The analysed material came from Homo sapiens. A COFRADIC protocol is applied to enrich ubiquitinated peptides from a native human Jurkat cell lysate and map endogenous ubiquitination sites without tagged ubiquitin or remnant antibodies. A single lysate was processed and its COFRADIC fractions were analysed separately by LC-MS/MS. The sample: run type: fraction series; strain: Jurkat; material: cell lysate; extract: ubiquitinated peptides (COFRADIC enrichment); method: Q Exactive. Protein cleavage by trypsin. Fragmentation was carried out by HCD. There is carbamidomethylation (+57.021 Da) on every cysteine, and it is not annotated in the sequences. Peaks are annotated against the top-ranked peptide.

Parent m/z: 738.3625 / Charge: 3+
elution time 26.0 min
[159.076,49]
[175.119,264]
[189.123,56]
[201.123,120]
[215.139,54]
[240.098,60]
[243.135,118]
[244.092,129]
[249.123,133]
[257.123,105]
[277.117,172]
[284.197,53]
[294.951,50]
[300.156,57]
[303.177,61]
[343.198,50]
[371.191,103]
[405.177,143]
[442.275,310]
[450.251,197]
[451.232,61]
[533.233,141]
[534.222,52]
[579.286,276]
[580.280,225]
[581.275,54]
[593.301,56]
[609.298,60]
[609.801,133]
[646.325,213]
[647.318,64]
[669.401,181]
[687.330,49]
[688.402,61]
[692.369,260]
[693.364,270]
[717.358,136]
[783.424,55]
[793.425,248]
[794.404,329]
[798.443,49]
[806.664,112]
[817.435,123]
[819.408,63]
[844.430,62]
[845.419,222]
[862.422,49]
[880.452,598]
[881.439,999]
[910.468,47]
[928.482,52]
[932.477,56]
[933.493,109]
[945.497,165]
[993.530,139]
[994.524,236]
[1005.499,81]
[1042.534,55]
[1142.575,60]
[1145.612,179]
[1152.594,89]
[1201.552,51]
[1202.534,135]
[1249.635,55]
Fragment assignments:
int GT	159.076
y1	175.119
int LS	201.123
int TL	215.139
int LE	243.135
a2	249.123
int QQ	257.123
b2	277.117
b3	405.177
y3	451.232
b4	533.233
y4	580.280
b5	646.325
y5	693.364
b6	717.358
y6	794.404
b7	845.419
y7	881.439
y8	994.524
y10	1152.594
b11-H2O	1201.552
b11-NH3	1202.534
Best match: FEQQLAQTDGTLSTLEFQ(deam)R (confidence 0.98)
Modifications: deamidation on Q18
Molecular formula: C96H149N25O35
Calculated monoisotopic mass: 2212.0648 Da
Precursor error: +0.4 ppm
Bond coverage: 14 of 18
Protein: Charged multivesicular body protein 4a (CHMP4A, Q9BY43)
Protein positions: 72-90
Protein's organism: Homo sapiens
Neutral mass: 2212.066 Da
Order not fixed by the main ion series: F1-E2, T8-D9, G10-T11, F17-Q18